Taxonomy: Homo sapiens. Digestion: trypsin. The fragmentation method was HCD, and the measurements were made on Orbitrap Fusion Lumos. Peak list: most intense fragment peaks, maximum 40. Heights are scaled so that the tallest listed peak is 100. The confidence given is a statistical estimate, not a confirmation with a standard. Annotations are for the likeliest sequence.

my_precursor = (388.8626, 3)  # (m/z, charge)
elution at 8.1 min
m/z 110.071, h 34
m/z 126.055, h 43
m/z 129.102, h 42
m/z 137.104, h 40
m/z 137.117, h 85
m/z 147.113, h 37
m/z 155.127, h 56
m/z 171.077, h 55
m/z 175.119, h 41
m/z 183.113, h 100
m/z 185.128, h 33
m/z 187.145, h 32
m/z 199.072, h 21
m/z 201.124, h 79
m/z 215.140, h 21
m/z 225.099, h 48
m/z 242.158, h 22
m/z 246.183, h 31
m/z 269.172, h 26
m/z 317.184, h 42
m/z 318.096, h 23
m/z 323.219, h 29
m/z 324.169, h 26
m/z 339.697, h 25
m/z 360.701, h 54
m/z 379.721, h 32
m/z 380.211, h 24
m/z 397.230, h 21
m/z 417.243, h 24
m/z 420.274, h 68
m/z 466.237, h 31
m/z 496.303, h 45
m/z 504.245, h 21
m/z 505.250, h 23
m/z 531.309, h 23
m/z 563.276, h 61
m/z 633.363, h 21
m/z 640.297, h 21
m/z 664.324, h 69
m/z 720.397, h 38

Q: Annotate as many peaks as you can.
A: [(155.127, "y1 +K[+8.0142]"), (269.172, "y2 +N"), (397.230, "y3 +Q"), (496.303, "y4 +V"), (633.363, "y5 +H"), (317.184, "y5 2+"), (720.397, "y6 +S"), (360.701, "y6 2+"), (417.243, "y7 2+ +L"), (137.117, "y1-H2O"), (380.211, "y3-NH3"), (466.237, "y8-NH3 2+"), (199.072, "b2-H2O"), (324.169, "int SHV"), (110.071, "Imm-H")]

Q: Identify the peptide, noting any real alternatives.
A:
1) ESDLSHVQNK[+8.0142] [99%]

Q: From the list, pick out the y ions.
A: y1, y2, y3, y4, y5, y6 and y7.

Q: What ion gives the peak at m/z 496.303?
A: The ion observed at m/z 496.303 is y4. It represents the last 4 residues (VQNK), charge 1+.